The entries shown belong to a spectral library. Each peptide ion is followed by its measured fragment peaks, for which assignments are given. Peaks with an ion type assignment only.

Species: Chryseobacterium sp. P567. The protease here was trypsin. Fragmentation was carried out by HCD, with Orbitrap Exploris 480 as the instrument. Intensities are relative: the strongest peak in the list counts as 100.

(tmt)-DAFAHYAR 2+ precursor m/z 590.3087
110.071: 83 immonium H
112.087: 7 immonium R-NH3
136.076: 16 immonium Y
158.092: 9 y1-NH3
175.119: 58 y1
207.113: 4 internal-YA-CO
229.130: 4 y2-NH3
230.170: 21 cleaved tag
235.107: 5 internal-YA
246.156: 8 y2
273.134: 5 internal-HY-CO
301.129: 8 internal-HY
345.197: 27 b1
372.167: 4 internal-AHY
386.203: 60 b5++
388.240: 6 a2
392.193: 8 y3-NH3
409.220: 7 y3
416.234: 14 b2
467.734: 14 b6++
503.254: 9 b7++
529.251: 7 y4-NH3
535.307: 7 a3
546.279: 8 y4
563.302: 33 b3
581.304: 7 precursor-H2O++
581.796: 16 precursor-NH3++
606.344: 10 a4
617.320: 7 y5
634.339: 100 b4
743.403: 14 a5
764.383: 11 y6
771.398: 38 b5
818.394: 4 y7-NH3
835.419: 58 y7
906.467: 7 a6
934.460: 13 b6
Probability: 99%

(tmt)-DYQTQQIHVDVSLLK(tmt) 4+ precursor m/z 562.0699
110.071: 34 immonium H
136.076: 3 immonium Y
173.128: 5 internal-SL-CO
201.123: 2 internal-SL
209.140: 4 internal-HV-CO
230.170: 11 cleaved tag
237.135: 5 internal-HV
245.183: 7 y2++
251.150: 2 internal-IH
345.197: 6 b1
352.161: 7 internal-HVD
359.249: 2 y1-NH3
376.276: 100 y1
465.245: 2 internal-IHVD
489.359: 72 y2
508.260: 7 b2
602.443: 8 y3
608.320: 9 a3
613.311: 2 b8-H2O++
613.806: 3 b8-NH3++
622.317: 31 b8++
636.318: 11 b3
671.851: 12 b9++
689.475: 3 y4
719.354: 1 b4-H2O
720.358: 3 b10-H2O++
720.854: 5 b10-NH3++
729.364: 44 b10++
737.366: 5 b4
778.898: 8 b11++
813.408: 26 b12-H2O++
822.413: 9 b12++
865.424: 8 b5
870.451: 2 b13-NH3++
903.573: 2 y6
965.486: 2 a6
993.483: 21 b6
1078.575: 2 a7
1089.545: 2 b7-NH3
1106.567: 25 b7
Probability: 99%